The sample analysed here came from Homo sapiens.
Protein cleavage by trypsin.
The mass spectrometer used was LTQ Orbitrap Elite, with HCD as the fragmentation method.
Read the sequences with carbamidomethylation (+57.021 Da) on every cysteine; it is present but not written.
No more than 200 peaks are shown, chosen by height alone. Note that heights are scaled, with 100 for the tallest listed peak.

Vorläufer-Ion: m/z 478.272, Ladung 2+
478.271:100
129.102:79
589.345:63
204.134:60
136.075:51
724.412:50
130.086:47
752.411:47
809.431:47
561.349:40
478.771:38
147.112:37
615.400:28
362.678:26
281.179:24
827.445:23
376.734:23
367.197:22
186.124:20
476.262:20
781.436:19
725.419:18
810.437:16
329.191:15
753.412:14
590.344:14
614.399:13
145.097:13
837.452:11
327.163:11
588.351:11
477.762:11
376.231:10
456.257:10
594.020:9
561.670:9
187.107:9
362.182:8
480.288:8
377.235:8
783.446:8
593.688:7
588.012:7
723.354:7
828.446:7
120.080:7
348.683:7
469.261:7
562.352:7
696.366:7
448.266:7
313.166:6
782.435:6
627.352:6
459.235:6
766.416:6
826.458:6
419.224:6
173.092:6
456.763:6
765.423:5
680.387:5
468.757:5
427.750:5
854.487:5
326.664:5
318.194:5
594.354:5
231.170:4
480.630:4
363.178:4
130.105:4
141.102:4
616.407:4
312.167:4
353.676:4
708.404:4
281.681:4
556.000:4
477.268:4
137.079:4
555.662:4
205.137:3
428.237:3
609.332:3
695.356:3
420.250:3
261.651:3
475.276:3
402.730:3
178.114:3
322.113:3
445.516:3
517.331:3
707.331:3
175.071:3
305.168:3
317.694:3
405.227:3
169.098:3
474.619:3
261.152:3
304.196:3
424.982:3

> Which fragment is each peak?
{"120.080": "F immonium", "129.102": "y1-18", "130.086": "y1-17", "130.105": "y1-18 M+1", "136.075": "Y immonium", "137.079": "Y immonium M+1", "145.097": "a2", "147.112": "y1", "173.092": "b2", "186.124": "y2-18", "187.107": "y2-17", "204.134": "y2", "205.137": "y2 M+1", "312.167": "b3-17", "329.191": "b3", "367.197": "y3", "427.750": "y7(2+)", "448.266": "a4", "459.235": "b4-17", "469.261": "p-18(2+)", "476.262": "b4", "477.268": "b4 M+1", "478.271": "p(2+)", "478.771": "p(2+) M+1", "561.349": "a5", "562.352": "a5 M+1", "589.345": "b5", "590.344": "b5 M+1", "627.352": "y5", "724.412": "a6", "725.419": "a6 M+1", "752.411": "b6", "753.412": "b6 M+1", "766.416": "y6-17", "781.436": "a7", "782.435": "a7 M+1", "783.446": "y6", "809.431": "b7", "810.437": "b7 M+1", "837.452": "y7-17", "854.487": "y7"}

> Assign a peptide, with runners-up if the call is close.
- TARFLYGK 99%

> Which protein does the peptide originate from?
Complement C3 (C3, P01024), residues 256 to 263.

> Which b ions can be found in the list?
b2, b3, b4, b5, b6 and b7.

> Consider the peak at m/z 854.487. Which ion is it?
m/z 854.487 is assigned as y7, that is, the last 7 residues (ARFLYGK), charge 1+.

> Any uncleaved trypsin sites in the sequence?
It contains 1, located after R3.